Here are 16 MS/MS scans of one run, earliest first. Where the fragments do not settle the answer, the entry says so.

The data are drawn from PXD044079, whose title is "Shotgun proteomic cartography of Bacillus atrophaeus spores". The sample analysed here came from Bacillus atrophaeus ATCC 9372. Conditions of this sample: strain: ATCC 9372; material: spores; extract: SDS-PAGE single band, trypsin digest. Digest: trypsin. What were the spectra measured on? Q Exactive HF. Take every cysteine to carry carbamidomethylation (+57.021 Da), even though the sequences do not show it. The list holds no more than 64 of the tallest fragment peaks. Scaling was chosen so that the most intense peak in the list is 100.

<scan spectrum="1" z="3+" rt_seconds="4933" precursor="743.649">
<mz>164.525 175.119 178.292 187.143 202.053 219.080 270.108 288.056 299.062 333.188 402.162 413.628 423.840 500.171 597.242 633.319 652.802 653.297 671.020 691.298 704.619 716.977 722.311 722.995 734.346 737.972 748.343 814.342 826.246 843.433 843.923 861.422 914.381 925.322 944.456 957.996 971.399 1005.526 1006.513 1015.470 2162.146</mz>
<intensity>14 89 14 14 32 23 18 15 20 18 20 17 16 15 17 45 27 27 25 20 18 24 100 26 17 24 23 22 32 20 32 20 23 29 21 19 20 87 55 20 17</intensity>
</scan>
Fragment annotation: 175.119 (y1), 270.108 (b3-18), 402.162 (b4), 633.319 (y5), 652.802 (y11(2+)), 722.311 (parent-64(3+)), 737.972 (parent-17(3+)), 748.343 (y6), 814.342 (y14(2+)), 826.246 (b8), 843.433 (y7-18), 861.422 (y7), 914.381 (y16(2+)), 925.322 (b9), 944.456 (y8-64), 971.399 (y17(2+))
Plausible peptides:
1) ASENAEADVPQAM[+15.9949]IDTELDR with a calcium ion in place of two protons (+37.947 Da) (unlocalised) - toss-up, 40%

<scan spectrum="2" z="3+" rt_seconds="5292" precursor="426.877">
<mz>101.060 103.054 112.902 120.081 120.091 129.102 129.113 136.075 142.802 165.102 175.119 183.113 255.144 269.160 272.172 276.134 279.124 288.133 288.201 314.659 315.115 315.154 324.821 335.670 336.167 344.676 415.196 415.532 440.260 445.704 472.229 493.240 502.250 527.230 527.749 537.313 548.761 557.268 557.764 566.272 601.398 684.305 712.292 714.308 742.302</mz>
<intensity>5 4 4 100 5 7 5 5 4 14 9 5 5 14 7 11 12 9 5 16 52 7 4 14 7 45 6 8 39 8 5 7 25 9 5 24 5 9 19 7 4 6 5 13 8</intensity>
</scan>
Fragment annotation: 120.081 (F immonium), 129.113 (R immonium), 175.119 (y1), 255.144 (y2-17), 269.160 (y5(2+)), 272.172 (y2), 276.134 (b2), 440.260 (y4), 445.704 (y8(2+)), 493.240 (y9-18(2+)), 502.250 (y9(2+)), 537.313 (y5), 557.268 (y10-18(2+)), 557.764 (y10-17(2+)), 566.272 (y10(2+)), 714.308 (a6), 742.302 (b6)
Plausible peptides:
1) FQLSDIPPAPR with a calcium ion in place of two protons (+37.947 Da) (unlocalised) - very likely, 90%

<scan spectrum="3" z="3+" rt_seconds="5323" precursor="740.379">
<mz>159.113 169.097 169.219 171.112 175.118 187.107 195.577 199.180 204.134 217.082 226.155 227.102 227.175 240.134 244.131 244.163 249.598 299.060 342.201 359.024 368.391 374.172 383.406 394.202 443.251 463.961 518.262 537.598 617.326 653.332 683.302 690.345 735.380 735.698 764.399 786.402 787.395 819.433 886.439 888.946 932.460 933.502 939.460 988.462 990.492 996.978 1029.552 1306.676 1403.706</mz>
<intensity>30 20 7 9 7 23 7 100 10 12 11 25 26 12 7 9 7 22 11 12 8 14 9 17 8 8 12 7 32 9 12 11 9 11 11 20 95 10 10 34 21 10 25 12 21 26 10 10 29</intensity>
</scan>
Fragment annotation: 187.107 (y2-17), 199.180 (a2), 204.134 (y2), 217.082 (internal DT), 226.155 (internal PK), 227.102 (internal PE), 227.175 (b2), 244.131 (internal TAA), 342.201 (b3), 374.172 (internal PEF), 394.202 (y8(2+)), 443.251 (b4), 518.262 (y5), 617.326 (internal PKEYV), 690.345 (y7), 787.395 (y8), 888.946 (y16(2+)), 939.460 (y17(2+)), 988.462 (y18-17(2+)), 996.978 (y18(2+)), 1306.676 (y12), 1403.706 (y13)
Plausible peptides:
1) LIDTPEFPKEYVPTAAN[+0.9840]QGK - toss-up, 55%
2) LIDTPEFPKEYVPTAANQ[+0.9840]GK - long shot, 35%
The doubt is over which residue is modified.

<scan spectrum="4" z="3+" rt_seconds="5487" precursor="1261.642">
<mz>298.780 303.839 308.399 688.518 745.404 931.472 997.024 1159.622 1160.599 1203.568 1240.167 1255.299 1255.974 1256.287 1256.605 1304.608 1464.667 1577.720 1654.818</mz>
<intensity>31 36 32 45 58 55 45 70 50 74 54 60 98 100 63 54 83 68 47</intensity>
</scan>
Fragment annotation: 745.404 (y7), 931.472 (y9), 1159.622 (b20(2+)), 1203.568 (y12), 1255.299 (parent-18(3+)), 1304.608 (y13), 1464.667 (y14), 1577.720 (y15)
Plausible peptides:
1) NTFIEHNEINRIPANKVTILCTGSQGEPMAALSR with an M+1 precursor - toss-up, 55%

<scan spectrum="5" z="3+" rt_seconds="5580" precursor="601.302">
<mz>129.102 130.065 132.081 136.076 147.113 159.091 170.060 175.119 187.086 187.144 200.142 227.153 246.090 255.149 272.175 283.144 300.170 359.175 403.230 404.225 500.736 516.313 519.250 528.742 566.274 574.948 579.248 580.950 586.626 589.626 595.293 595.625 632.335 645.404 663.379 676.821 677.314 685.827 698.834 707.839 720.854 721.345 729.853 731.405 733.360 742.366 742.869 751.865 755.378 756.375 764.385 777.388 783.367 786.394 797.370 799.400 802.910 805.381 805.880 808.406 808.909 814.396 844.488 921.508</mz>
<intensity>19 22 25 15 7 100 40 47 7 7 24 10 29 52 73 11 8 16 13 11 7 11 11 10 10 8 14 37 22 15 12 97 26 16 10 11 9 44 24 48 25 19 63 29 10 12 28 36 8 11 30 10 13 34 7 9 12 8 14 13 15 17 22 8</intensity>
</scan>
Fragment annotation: 159.091 (W immonium), 175.119 (y1), 272.175 (a2), 300.170 (b2), 528.742 (y8-17(2+)), 595.293 (parent-18(3+)), 595.625 (parent-17(3+)), 645.404 (y5), 751.865 (y13(2+)), 799.400 (y14-18(2+)), 805.381 (b14-18(2+)), 805.880 (b14-17(2+)), 808.406 (y14(2+)), 808.909 (y14(2+) isotope), 814.396 (b14(2+))
Plausible peptides:
1) WLGGTLTNFETIQKR with a calcium ion in place of two protons (+37.947 Da) (unlocalised) - toss-up, 40%

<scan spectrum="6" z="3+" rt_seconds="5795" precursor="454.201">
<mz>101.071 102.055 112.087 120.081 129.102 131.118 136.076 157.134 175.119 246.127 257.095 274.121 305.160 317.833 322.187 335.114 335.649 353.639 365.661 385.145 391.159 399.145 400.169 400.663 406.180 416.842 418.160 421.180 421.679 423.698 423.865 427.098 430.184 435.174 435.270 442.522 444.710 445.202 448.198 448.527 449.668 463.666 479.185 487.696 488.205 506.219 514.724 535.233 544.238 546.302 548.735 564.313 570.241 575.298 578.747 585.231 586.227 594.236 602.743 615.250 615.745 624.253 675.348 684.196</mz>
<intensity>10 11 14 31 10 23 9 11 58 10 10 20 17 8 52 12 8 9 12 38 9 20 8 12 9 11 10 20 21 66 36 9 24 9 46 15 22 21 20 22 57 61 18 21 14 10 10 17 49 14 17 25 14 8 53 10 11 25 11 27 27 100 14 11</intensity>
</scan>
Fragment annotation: 101.071 (Q immonium), 102.055 (E immonium), 112.087 (R-17 immonium), 120.081 (F immonium), 175.119 (y1), 246.127 (a2), 274.121 (b2), 305.160 (y2-17), 322.187 (y2), 421.180 (y6-18(2+)), 421.679 (y6-18(2+) isotope), 430.184 (y6(2+)), 435.270 (y3), 448.198 (parent-18(3+)), 448.527 (parent-17(3+)), 479.185 (y7-17(2+)), 487.696 (y7(2+)), 535.233 (y8-18(2+)), 544.238 (y8(2+)), 546.302 (y4-18), 564.313 (y4), 615.250 (y9-18(2+)), 615.745 (y9-17(2+)), 624.253 (y9(2+)), 675.348 (y5-17)
Plausible peptides:
1) LCLDEQEIFR with a calcium ion in place of two protons (+37.947 Da) (unlocalised) - very likely, 90%

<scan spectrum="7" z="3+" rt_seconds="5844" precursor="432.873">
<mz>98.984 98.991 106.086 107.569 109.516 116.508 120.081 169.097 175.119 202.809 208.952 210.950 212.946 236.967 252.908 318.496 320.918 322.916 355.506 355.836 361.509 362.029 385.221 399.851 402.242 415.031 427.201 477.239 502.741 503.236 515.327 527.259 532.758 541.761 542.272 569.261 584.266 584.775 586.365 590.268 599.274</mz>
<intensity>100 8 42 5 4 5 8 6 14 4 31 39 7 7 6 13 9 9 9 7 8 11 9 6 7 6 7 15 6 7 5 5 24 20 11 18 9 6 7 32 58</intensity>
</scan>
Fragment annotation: 175.119 (y1), 318.496 (y8(3+)), 361.509 (y9(3+)), 385.221 (y3-17), 399.851 (y10(3+)), 402.242 (y3), 427.201 (parent-17(3+)), 477.239 (y8(2+)), 515.327 (y4), 532.758 (y9-18(2+)), 541.761 (y9(2+)), 586.365 (y5), 590.268 (y10-18(2+)), 599.274 (y10(2+))
Plausible peptides:
1) VDELSEALNLR, carrying a calcium ion in place of two protons (+37.947 Da) at an undetermined site - very likely, 90%

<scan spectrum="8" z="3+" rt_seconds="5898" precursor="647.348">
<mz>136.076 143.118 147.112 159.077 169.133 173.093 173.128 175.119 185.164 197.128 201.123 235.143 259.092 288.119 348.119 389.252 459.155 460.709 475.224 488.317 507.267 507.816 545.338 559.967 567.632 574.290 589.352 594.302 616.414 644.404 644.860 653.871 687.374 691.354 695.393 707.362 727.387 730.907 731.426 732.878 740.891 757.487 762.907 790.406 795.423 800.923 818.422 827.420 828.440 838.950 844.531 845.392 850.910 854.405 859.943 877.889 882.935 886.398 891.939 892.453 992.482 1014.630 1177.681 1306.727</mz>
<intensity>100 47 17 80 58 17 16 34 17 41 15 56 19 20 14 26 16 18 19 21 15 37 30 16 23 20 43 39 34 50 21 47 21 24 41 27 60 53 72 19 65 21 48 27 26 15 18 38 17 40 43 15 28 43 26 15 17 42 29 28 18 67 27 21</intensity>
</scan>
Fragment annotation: 136.076 (Y immonium), 175.119 (y1), 235.143 (a2), 488.317 (y4), 545.338 (y5), 644.404 (y6), 691.354 (y12(2+)), 740.891 (y13(2+)), 757.487 (y7), 838.950 (y15(2+))
Plausible peptides:
1) YVPVVDEENHLVGIVTR with an M+1 precursor - near certain, 99%
Elemental formula: C87H139N23O27
Calculated monoisotopic mass: 1938.0211 Da
Explained intensity: 21%
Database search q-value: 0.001

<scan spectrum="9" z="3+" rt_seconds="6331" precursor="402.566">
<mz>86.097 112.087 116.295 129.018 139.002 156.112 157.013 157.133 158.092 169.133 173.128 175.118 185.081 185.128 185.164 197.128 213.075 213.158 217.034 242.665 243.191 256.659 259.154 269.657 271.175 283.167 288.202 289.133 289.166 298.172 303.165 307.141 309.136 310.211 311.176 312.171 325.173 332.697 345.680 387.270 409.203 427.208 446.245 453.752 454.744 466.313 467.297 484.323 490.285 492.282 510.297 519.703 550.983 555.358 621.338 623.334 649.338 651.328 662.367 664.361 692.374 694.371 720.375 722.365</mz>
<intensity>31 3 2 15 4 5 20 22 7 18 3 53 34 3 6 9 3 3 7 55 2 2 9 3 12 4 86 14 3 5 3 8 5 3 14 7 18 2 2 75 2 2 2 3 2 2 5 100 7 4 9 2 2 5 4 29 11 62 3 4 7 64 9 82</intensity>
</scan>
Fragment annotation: 86.097 (L/I immonium), 112.087 (R-17 immonium), 157.133 (a2), 158.092 (y1-17), 169.133 (internal PV-28), 175.118 (y1), 185.128 (b2), 185.164 (internal VL-28), 197.128 (internal PV), 213.158 (internal VL), 242.665 (y4(2+)), 271.175 (y2-17), 288.202 (y2), 310.211 (internal PVL), 345.680 (y6-18(2+)), 387.270 (y3), 454.744 (y8(2+)), 466.313 (y4-18), 467.297 (y4-17), 484.323 (y4), 555.358 (y5), 623.334 (a6), 651.328 (b6), 694.371 (a7), 722.365 (b7)
Plausible peptides:
1) AILSLEAPVLR, carrying an aluminium ion in place of three protons (+23.958 Da) at an undetermined site - very likely, 90%

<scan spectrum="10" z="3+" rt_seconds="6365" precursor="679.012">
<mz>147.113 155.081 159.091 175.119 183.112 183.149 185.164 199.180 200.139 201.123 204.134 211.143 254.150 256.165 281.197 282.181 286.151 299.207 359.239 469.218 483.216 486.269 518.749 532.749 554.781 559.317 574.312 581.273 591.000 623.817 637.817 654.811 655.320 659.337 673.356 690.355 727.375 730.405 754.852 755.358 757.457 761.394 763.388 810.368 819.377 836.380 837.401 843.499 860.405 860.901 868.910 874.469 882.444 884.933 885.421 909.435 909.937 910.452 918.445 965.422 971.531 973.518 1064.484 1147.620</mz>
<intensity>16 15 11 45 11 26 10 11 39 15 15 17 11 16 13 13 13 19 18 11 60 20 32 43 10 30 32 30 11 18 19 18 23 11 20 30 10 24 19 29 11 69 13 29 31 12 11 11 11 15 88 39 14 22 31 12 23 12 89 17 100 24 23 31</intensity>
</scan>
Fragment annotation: 175.119 (y1), 183.112 (b2-17), 183.149 (internal PL-28), 200.139 (b2), 211.143 (internal PL), 281.197 (b3-18), 282.181 (b3-17), 299.207 (b3), 359.239 (y3), 483.216 (b9(2+)), 486.269 (y9(2+)), 532.749 (b10(2+)), 559.317 (y5), 581.273 (b11(2+)), 637.817 (b12(2+)), 654.811 (y12(2+)), 690.355 (y6), 754.852 (y14(2+)), 755.358 (y14(2+) isotope), 761.394 (y7), 810.368 (y15-18(2+)), 819.377 (y15(2+)), 860.405 (y16-17(2+)), 860.901 (y16-17(2+) isotope), 868.910 (y16(2+)), 909.435 (y17-18(2+)), 909.937 (y17-17(2+)), 918.445 (y17(2+)), 965.422 (b9), 971.531 (y9), 1064.484 (b10)
Plausible peptides:
1) AKVVEAEAEVPLAMAEALR, carrying a calcium ion in place of two protons (+37.947 Da) at an undetermined site - very likely, 90%

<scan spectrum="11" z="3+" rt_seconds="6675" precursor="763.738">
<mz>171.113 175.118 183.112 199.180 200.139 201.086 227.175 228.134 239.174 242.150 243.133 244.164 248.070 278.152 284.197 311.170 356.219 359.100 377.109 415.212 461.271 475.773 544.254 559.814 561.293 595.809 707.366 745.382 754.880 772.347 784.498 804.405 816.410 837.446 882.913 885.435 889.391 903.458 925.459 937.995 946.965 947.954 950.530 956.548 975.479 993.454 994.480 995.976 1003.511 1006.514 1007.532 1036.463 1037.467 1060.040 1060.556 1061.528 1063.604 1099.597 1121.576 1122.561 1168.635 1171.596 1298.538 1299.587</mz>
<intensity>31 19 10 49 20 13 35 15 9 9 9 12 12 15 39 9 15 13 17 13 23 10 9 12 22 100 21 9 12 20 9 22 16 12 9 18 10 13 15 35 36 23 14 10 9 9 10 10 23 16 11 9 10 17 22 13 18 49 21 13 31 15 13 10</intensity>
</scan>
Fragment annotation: no assignments
Plausible peptides: not identified

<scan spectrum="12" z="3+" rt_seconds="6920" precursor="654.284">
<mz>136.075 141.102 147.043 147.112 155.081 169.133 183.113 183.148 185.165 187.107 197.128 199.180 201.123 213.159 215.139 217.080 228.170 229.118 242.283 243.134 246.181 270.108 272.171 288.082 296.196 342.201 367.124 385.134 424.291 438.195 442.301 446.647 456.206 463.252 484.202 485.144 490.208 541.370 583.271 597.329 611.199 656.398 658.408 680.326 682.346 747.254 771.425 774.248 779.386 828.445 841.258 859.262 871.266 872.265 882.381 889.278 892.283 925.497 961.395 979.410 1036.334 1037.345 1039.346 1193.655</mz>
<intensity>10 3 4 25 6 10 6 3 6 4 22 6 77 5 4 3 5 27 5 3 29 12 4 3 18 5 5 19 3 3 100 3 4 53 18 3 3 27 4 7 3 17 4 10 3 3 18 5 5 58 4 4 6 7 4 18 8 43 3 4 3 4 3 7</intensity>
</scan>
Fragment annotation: 136.075 (Y immonium), 147.112 (y1), 155.081 (internal PG), 169.133 (internal VP-28), 197.128 (internal VP), 201.123 (a2), 228.170 (y2-18), 229.118 (b2), 246.181 (y2), 270.108 (internal PGD), 288.082 (internal GDD), 296.196 (internal VPV), 342.201 (b3), 385.134 (internal PGDD), 424.291 (y4-18), 442.301 (y4), 463.252 (y9(2+)), 484.202 (internal PGDDV), 541.370 (y5), 656.398 (y6), 771.425 (y7), 774.248 (b6), 828.445 (y8), 871.266 (b7-18), 889.278 (b7), 925.497 (y9)
Plausible peptides:
1) DLLSEYDFPGDDVPVVK plus an iron(III) ion in place of three protons (+52.911 Da), site not determined - very likely, 90%

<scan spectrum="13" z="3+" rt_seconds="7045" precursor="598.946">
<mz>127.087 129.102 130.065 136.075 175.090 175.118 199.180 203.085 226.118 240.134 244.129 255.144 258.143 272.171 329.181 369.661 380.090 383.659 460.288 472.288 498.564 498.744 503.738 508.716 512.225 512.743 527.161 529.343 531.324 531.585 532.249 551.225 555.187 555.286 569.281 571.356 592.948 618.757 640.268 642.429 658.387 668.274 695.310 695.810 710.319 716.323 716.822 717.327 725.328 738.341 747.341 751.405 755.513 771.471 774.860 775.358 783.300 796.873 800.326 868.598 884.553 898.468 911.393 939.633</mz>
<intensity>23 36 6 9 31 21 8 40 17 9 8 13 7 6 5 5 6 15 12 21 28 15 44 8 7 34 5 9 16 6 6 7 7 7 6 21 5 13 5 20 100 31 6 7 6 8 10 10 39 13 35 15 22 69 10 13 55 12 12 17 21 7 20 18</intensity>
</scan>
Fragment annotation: 136.075 (Y immonium), 175.090 (a2), 175.118 (y1), 203.085 (b2), 460.288 (y4), 498.564 (y13(3+)), 531.324 (y5), 531.585 (y14(3+)), 592.948 (parent-18(3+)), 738.341 (y13-18(2+)), 747.341 (y13(2+)), 751.405 (y7), 796.873 (y14(2+)), 898.468 (y8)
Plausible peptides:
1) AMVPLSEMFGYATALR plus a calcium ion in place of two protons (+37.947 Da), site not determined - toss-up, 40%

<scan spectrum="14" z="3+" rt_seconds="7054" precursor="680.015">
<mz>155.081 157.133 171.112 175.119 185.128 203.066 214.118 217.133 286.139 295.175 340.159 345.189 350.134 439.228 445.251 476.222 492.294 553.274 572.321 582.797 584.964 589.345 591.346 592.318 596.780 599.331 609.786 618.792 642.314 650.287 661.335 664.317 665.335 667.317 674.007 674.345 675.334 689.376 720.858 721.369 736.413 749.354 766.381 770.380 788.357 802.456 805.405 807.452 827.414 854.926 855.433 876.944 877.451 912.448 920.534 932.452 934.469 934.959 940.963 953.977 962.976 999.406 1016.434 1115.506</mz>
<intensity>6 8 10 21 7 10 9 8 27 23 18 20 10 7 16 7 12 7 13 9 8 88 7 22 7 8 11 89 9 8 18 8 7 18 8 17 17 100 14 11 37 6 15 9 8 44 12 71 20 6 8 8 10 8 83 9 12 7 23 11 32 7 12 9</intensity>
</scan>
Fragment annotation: 171.112 (b2), 175.119 (y1), 286.139 (b3), 345.189 (y6(2+)), 445.251 (y4), 592.318 (y5), 642.314 (y18(3+)), 664.317 (y12(2+)), 674.007 (parent-18(3+)), 674.345 (parent-17(3+)), 689.376 (y6), 720.858 (y13(2+)), 802.456 (y7), 827.414 (y15(2+)), 876.944 (y16(2+)), 877.451 (y16(2+) isotope), 934.469 (y17(2+)), 953.977 (y18-18(2+)), 962.976 (y18(2+))
Plausible peptides:
1) LGDVNVLTISADLPFAQAR + a calcium ion in place of two protons (+37.947 Da) (site open) - very likely, 90%

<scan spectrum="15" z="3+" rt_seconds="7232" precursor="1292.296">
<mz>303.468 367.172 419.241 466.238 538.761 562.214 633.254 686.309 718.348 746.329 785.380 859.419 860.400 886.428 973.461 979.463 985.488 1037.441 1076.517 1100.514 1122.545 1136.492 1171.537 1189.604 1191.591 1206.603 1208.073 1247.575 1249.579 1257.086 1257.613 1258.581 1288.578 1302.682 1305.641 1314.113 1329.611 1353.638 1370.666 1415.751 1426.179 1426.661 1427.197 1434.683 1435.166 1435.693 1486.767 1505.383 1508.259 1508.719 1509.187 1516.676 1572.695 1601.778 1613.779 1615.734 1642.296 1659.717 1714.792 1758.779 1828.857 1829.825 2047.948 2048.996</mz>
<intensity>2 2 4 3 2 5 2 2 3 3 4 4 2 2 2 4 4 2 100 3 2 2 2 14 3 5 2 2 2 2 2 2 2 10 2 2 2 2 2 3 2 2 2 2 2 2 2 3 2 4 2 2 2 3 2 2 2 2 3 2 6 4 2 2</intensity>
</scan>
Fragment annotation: 746.329 (b7), 859.419 (b8), 1037.441 (y8), 1122.545 (y20(2+)), 1136.492 (y9), 1206.603 (y22(2+)), 1249.579 (y10), 1257.086 (y23(2+)), 1305.641 (y24-17(2+)), 1314.113 (y24(2+)), 1370.666 (y25(2+)), 1426.179 (y26-18(2+)), 1426.661 (y26-17(2+)), 1435.166 (y26(2+)), 1508.719 (y27(2+)), 1572.695 (y13), 1613.779 (y29(2+)), 1642.296 (y30(2+)), 1659.717 (y14), 1714.792 (y31-18(2+)), 1758.779 (y15)
Plausible peptides:
1) LADEYGPIFQ[+0.9840]LNTPAGTTIIVSGHELVEEICDESR - likely, 80%
2) LADEYGPIFQLN[+0.9840]TPAGTTIIVSGHELVEEICDESR - long shot, 10%
The doubt is over which residue is modified.

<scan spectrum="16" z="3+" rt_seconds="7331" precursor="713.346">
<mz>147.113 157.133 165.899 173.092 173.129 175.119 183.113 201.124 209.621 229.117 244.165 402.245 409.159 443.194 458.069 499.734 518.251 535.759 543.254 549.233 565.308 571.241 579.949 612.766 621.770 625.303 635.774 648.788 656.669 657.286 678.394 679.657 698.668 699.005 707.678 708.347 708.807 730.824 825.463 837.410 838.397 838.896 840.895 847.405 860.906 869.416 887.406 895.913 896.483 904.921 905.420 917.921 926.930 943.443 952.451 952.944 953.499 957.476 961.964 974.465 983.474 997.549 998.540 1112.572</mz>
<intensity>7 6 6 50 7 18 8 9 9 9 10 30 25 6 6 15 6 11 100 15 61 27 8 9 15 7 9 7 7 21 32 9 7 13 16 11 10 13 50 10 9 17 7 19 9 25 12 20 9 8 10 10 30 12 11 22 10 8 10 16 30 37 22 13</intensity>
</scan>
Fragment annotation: 173.092 (b2), 175.119 (y1), 201.124 (internal LD-28), 229.117 (internal LD), 402.245 (y4), 565.308 (y5), 678.394 (y6), 707.678 (parent-17(3+)), 825.463 (y7), 840.895 (y15(2+)), 860.906 (y16-17(2+)), 869.416 (y16(2+)), 917.921 (y17-18(2+)), 926.930 (y17(2+)), 974.465 (y18-18(2+)), 983.474 (y18(2+)), 997.549 (y9)
Plausible peptides:
1) TALDGGVNFIDTAFIYGLGR with a calcium ion in place of two protons (+37.947 Da); the site is not settled - very likely, 90%